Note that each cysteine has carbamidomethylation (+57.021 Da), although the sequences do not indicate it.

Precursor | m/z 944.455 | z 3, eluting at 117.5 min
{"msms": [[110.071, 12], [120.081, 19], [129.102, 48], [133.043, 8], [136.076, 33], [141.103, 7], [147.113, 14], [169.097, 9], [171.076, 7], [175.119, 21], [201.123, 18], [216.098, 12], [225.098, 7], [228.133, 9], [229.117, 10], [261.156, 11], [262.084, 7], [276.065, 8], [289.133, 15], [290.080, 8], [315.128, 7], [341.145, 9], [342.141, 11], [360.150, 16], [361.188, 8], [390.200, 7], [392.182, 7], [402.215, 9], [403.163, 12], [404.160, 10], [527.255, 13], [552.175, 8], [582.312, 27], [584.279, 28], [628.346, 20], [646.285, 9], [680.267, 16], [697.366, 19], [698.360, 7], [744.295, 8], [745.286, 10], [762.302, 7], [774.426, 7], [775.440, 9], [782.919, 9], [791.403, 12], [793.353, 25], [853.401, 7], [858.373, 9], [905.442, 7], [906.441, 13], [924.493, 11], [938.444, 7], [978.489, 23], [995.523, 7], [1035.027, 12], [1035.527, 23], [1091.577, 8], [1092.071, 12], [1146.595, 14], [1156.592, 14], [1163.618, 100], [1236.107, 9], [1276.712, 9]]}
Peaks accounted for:
ion	m/z
y1	147.113
y2	261.156
y3	390.200
y4	527.255
y5	584.279
y6	697.366
y8	924.493
y9	995.523
y11	1163.618
y11(2+)	582.312
y12	1276.712
y14(2+)	782.919
y17(2+)	978.489
y18(2+)	1035.027
y19(2+)	1091.577
y21(2+)	1236.107
b4	360.150
b7	762.302
y1-H2O	129.102
y11-NH3	1146.595
b4-H2O	342.141
b7-H2O	744.295
b7-NH3	745.286
b8-NH3	858.373
parent-NH3(3+)	938.444
int PA-CO	141.103
int PA	169.097
int NT	216.098
int NI	228.133
int TC	262.084
int DC	276.065
int CK	289.133
int CE	290.080
int CKI	402.215
int CEL	403.163
int DCK	404.160
int FEDC	552.175
immonium H	110.071
immonium F	120.081
immonium C(cam)	133.043
y18(2+) isotope	1035.527
y19(2+) isotope	1092.071
Assignment: GSNTCELIFEDCKIPAANILGHENK at M+1 (90%)
Mods: only the fixed ones
Chemical formula: C120H192N34O41S2
Protein match: Isovaleryl-CoA dehydrogenase, mitochondrial (IVD, P26440)
Residues: 250-274
Organism: Homo sapiens
Precursor neutral mass: 2830.343 Da (M+1 peak)

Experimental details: Source organism: Homo sapiens. Experimental condition: strain: primary erythroid progenitor (CFU-E) cells; material: whole cell lysate; clinical group: healthy donor; treatment: unstimulated, growth factor deprived; method: label-free LC-MS/MS, Q Exactive. Peptides were produced with trypsin as the protease. Peptide fragmentation: HCD.